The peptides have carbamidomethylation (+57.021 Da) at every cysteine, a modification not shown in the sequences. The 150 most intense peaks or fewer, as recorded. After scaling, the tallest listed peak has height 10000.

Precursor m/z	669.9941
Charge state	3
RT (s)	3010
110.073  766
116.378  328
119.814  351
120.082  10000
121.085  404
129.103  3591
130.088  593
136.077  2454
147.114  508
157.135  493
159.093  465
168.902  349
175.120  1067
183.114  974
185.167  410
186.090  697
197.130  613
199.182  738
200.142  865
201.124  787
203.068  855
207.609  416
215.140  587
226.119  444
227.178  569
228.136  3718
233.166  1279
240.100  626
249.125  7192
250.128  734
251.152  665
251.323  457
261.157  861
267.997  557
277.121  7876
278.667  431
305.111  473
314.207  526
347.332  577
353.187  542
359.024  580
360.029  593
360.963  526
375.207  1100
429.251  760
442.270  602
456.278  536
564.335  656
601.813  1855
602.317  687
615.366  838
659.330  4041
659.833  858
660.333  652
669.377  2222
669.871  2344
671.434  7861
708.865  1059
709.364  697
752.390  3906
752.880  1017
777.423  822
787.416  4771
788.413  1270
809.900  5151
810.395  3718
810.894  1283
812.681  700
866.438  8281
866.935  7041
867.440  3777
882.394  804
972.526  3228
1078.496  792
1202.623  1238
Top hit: FEIDSVDTEGKGDIQQAR
How sure: secure, 99%
PTMs: none
Error: +3.0 ppm
Protein match: BAG family molecular chaperone regulator 5 (BAG5, Q9UL15)
Position in protein: 51-68
Taxon: Homo sapiens
Interpreted peaks: imm. F at 120.082; imm. F isotope at 121.085; y1 at 175.120; int DS at 203.068; a2 at 249.125; a2 isotope at 250.128; b2 at 277.121; y11²⁺ at 601.813; y11²⁺ isotope at 602.317; y5 at 615.366; y12²⁺ at 659.330; y12²⁺ isotope at 659.833; y12²⁺ 2nd isotope at 660.333; y13²⁺ at 708.865; y13²⁺ isotope at 709.364; y14²⁺ at 752.390; y7 at 787.416; y7 isotope at 788.413; y15²⁺ at 809.900; y15²⁺ isotope at 810.395; y15²⁺ 2nd isotope at 810.894; y16²⁺ at 866.438; y16²⁺ isotope at 866.935; y16²⁺ 2nd isotope at 867.440; y9 at 972.526; y11 at 1202.623

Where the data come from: Sample from Homo sapiens. Fragmentation mode: HCD.